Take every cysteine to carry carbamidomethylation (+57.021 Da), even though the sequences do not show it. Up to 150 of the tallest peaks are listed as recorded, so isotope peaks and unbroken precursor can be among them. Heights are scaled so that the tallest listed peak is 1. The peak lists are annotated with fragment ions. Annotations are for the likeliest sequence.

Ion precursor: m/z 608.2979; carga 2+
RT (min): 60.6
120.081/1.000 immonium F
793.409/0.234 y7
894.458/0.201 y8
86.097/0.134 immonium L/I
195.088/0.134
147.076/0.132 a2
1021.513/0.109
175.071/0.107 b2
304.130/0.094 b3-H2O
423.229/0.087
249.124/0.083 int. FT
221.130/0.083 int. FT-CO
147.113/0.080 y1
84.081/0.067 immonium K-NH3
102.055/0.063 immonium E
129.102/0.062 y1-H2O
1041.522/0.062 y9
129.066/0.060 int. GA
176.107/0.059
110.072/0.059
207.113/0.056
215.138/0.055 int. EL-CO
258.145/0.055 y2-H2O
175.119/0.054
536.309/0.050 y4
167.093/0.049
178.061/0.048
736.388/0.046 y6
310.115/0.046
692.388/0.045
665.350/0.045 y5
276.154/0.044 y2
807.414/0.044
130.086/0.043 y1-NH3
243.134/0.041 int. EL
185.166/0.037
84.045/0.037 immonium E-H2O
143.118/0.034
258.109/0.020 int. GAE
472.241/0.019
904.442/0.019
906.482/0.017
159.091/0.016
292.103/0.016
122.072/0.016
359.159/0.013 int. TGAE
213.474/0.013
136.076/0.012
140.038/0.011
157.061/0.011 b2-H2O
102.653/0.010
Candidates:
  SSFTGAELFEK, 99%
Modifications: none
Theoretical neutral mass: 1214.5819 Da
Bonds covered: 8 of 10
Neutral mass: 1214.581 Da

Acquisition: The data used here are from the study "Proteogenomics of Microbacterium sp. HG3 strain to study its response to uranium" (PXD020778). Sample from Microbacterium sp. Sample details: strain: HG3. Cleaved with trypsin. Recorded on Q Exactive HF.